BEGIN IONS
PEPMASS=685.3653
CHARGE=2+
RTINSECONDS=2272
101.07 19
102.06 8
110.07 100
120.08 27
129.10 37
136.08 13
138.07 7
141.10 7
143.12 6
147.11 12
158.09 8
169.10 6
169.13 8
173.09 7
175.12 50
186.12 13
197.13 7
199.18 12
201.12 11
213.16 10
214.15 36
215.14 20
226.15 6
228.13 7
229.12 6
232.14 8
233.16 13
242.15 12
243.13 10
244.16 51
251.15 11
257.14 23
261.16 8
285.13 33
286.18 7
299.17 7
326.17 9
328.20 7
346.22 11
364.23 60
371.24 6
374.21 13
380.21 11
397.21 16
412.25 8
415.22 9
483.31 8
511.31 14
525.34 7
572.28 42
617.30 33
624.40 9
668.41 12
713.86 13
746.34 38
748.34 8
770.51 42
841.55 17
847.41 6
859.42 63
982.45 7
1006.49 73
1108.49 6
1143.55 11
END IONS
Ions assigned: 102.06 -> immonium E, 110.07 -> immonium H, 120.08 -> immonium F, 158.09 -> y1-NH3, 175.12 -> y1, 199.18 -> a2, 215.14 -> int(LE-CO), 233.16 -> int(FL-CO), 243.13 -> int(LE), 251.15 -> int(LH), 257.14 -> int(HF-CO), 261.16 -> int(FL), 285.13 -> int(HF), 346.22 -> b3-H2O, 364.23 -> b3, 374.21 -> y4, 511.31 -> b4, 572.28 -> y11^2, 617.30 -> y7, 746.34 -> y8, 859.42 -> y9, 1006.49 -> y10, 1143.55 -> y11
First choice: LLHFLEGGEAGAR
Certainty: confident, 99%
Mods: none | Molecular formula: C61H96N18O18 | Mass error: +0.8 ppm | Intensity explained: 58% | Bond coverage: 7 of 12 | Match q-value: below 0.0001 | Taxon: Phaeodactylum tricornutum | Precursor neutral mass: 1368.716 Da | Order taken from the database: G7-E9, A10-A12

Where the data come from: Taxonomy: Phaeodactylum tricornutum. Digestion enzyme: trypsin. Instrument used: Q Exactive Plus.